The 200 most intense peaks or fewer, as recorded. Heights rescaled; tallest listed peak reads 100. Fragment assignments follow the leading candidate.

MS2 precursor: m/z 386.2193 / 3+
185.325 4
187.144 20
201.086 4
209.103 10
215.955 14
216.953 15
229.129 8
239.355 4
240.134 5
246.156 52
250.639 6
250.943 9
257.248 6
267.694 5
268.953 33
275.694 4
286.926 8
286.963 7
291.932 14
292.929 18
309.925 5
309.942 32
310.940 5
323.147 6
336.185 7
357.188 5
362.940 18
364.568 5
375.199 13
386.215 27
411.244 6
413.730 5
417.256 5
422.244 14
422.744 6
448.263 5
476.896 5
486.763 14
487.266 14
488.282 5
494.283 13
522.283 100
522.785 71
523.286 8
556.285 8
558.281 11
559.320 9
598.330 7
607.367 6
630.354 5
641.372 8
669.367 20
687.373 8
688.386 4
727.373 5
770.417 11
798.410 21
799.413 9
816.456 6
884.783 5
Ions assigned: 246.156 is y2 +AR, 375.199 is y3 +E, 488.282 is y4 +I, 559.320 is y5 +A, 630.354 is y6 +A, 687.373 is y7 +G, 422.244 is y8++ +R, 486.763 is y9++ +E, 522.283 is y10++ +A, 598.330 is b6, 669.367 is b7 +A, 229.129 is y2-NH3, 357.188 is y3-H2O, 413.730 is y8-NH3++, 641.372 is a7, 201.086 is internal AE, 422.744 is y8++ M+1, 487.266 is y9++ M+1, 522.785 is y10++ M+1, 523.286 is y10++ M+2
Sequence: IAERGAAIEAR (prob. 0.99)
Chemical formula: C48H85N17O16 | Precursor mass error: +0.0 ppm | Protein: Acetyl-CoA hydrolase (CTHT_0015140, G0S1X1) | Neutral mass: 1155.636 Da

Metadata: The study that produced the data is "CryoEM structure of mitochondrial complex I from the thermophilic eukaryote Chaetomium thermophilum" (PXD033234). Sample: Thermochaetoides thermophila. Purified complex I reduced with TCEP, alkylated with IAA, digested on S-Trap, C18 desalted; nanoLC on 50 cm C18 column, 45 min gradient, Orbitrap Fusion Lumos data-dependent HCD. Sample conditions: material: purified mitochondrial complex I. The protein sample was treated with trypsin for digestion. Acquired on Orbitrap Fusion Lumos with HCD.